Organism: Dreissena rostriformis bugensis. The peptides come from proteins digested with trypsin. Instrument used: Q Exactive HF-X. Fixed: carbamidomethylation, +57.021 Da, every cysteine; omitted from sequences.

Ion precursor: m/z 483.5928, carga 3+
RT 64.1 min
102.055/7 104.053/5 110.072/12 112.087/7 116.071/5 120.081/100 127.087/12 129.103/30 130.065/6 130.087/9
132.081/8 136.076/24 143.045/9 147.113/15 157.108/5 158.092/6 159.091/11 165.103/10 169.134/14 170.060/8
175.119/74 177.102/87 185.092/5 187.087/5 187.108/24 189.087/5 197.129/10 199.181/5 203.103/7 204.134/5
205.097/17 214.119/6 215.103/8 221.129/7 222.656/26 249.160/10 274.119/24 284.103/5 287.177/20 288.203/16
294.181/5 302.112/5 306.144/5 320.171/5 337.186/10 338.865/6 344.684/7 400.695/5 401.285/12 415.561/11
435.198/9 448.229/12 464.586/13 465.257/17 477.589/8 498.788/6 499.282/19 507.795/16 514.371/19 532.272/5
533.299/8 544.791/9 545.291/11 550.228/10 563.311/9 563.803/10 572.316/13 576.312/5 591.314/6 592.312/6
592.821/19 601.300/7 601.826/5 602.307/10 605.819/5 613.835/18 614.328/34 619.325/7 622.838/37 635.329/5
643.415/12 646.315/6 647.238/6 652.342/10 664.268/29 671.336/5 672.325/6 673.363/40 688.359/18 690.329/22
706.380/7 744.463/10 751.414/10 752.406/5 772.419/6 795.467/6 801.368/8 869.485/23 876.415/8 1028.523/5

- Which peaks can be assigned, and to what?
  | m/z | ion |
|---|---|
| 175.119 | y1 |
| 222.656 | y3^2 |
| 287.177 | y4^2 |
| 507.795 | y8^2 |
| 572.316 | y9^2 |
| 622.838 | y10^2 |
| 415.561 | y10^3 |
| 464.586 | y11^3 |
| 205.097 | b2 |
| 306.144 | b3 |
| 876.415 | b8 |
| 157.108 | y1-H2O |
| 158.092 | y1-NH3 |
| 498.788 | y8-H2O^2 |
| 499.282 | y8-NH3^2 |
| 563.311 | y9-H2O^2 |
| 563.803 | y9-NH3^2 |
| 613.835 | y10-H2O^2 |
| 614.328 | y10-NH3^2 |
| 187.087 | b2-H2O |
| 177.102 | a2 |
| 477.589 | parent-H2O^3 |
| 102.055 | imm. E |
| 112.087 | imm. R-NH3 |
| 120.081 | imm. F |

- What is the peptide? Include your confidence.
  GFTQ[Deamidated]GLRDELRR, very strong